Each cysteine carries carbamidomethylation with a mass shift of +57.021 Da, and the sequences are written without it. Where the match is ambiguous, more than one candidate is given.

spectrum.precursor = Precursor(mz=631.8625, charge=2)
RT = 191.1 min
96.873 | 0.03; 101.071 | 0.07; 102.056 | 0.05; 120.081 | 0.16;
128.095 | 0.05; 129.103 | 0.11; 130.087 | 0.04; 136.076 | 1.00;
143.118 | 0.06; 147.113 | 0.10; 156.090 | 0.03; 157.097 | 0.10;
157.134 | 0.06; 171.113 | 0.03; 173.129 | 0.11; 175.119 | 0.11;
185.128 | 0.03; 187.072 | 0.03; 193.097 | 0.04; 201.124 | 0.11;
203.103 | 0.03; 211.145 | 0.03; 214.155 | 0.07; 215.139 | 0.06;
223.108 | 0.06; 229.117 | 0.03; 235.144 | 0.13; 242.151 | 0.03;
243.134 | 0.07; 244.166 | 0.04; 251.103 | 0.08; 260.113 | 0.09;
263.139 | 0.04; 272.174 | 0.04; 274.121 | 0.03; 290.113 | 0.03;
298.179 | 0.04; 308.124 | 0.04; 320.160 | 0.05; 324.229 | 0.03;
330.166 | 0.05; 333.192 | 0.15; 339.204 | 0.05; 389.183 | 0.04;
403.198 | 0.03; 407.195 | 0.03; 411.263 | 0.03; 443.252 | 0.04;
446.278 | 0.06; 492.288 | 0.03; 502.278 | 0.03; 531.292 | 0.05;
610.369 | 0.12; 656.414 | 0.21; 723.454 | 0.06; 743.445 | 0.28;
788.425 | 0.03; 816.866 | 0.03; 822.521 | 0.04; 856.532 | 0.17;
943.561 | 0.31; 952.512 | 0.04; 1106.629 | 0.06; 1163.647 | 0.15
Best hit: VGYSLSPLLWK
Estimated confidence: firm, 99%
PTMs: none | Monoisotopic mass: 1261.7071 Da | Explained intensity: 63% | Observed mass: 1261.710 Da | Peptide ends: one end was not made by the enzyme | Residues the ladder does not order: P7-L8
Explained peaks:
mz,ion
129.103,a2
130.087,y1-NH3
136.076,Y immonium
147.113,y1
157.097,b2
173.129,int. SL-CO
201.124,int. SL
211.145,int. PL
223.108,int. YS-CO
251.103,int. YS
290.113,int. GYS-H2O
308.124,int. GYS
320.160,b3
324.229,int. PLL
333.192,y2
389.183,b4-H2O
407.195,b4
411.263,int. LSPL
446.278,y3
656.414,y5
743.445,y6
856.532,y7
943.561,y8
1106.629,y9
1163.647,y10

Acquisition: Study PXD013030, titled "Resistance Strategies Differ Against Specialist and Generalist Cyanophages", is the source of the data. Experimental condition: organism: Synechococcus; treatment: cyanophage infection. For digestion, trypsin was used. Instrument used: Q Exactive. Fragmentation used: HCD.